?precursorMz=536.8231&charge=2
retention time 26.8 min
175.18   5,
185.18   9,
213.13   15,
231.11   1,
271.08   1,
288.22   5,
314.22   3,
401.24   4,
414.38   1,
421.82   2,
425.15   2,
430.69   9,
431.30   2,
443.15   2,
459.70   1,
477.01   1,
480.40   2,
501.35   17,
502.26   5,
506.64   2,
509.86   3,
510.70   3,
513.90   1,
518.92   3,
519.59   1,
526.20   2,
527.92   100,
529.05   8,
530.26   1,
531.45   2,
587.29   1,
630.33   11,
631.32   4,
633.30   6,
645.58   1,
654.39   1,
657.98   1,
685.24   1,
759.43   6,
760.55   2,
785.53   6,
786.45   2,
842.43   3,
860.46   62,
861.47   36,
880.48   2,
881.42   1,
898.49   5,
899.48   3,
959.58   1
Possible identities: {"IVTETQLLR": "high, 99%"}
Mods: none; Molecular formula: C47H85N13O15; Calculated mass: 1071.6288 Da; Intensity explained: 79%; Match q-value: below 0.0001; Residues whose order the peaks leave open: I1-V2, T5-Q6
What each peak is: 175.18 -> y1, 185.18 -> a2, 213.13 -> b2, 288.22 -> y2, 314.22 -> b3, 401.24 -> y3, 425.15 -> b4-H2O, 430.69 -> y7++, 527.92 -> p-H2O++, 630.33 -> y5, 631.32 -> y5 13C, 759.43 -> y6, 760.55 -> y6 13C, 785.53 -> b7, 786.45 -> b7 13C, 842.43 -> y7-H2O, 860.46 -> y7, 861.47 -> y7 13C, 898.49 -> b8, 899.48 -> b8 13C

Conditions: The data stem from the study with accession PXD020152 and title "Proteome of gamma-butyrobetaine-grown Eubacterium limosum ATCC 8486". organism=Eubacterium limosum. Conditions of this sample: strain: ATCC 8486; genome: CP019962.1; material: cells; treatment: gamma-butyrobetaine as growth substrate; dose: 50 mM; medium: defined anaerobic low salt medium. The peptides come from proteins digested with trypsin. Note that the instrument was Orbitrap Fusion. Fragments were measured at unit resolution, so match them within 0.5 m/z.